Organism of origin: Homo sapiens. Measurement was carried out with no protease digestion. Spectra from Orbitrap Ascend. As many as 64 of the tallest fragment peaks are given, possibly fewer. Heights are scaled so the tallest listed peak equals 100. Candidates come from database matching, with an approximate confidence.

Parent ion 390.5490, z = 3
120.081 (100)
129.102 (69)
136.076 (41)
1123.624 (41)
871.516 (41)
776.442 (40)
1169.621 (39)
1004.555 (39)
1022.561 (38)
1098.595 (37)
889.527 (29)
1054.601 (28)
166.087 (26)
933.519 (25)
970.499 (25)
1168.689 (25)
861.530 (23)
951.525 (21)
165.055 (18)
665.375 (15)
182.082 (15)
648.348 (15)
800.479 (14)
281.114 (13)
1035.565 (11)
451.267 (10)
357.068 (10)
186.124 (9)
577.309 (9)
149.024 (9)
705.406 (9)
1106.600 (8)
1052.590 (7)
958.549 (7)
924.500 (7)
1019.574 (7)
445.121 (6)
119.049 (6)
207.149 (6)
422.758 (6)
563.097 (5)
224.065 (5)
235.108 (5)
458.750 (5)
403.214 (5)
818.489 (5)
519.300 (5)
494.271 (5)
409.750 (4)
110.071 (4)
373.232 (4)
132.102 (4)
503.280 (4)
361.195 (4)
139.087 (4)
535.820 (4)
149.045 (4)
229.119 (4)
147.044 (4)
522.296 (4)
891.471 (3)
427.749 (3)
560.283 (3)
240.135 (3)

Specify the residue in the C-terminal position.
Residue: phenylalanine (F).

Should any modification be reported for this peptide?
No, none.

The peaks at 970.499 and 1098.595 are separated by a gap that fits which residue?
The spacing comes out at 128.096. That corresponds to lysine (K), residue mass 128.095.

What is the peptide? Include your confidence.
AKRYEKLDF 0.99

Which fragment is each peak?
166.087 = y1; 281.114 = y2; 522.296 = y4; 970.499 = y7; 1098.595 = y8; 519.300 = b4; 648.348 = b5; 776.442 = b6; 889.527 = b7; 1004.555 = b8; 871.516 = b7-18; 494.271 = b8-17^2+; 861.530 = a7; 229.119 = internal LD; 577.309 = internal KRYE; 120.081 = immonium F; 136.076 = immonium Y

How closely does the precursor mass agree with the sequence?
+0.9 ppm, based on a calculated m/z of 390.5486.

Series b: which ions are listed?
b4, b5, b6, b7 and b8.

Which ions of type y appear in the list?
y1, y2, y4, y7 and y8.

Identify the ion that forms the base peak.
The peak at m/z 120.081 belongs to immonium F, i.e. the immonium ion of phenylalanine.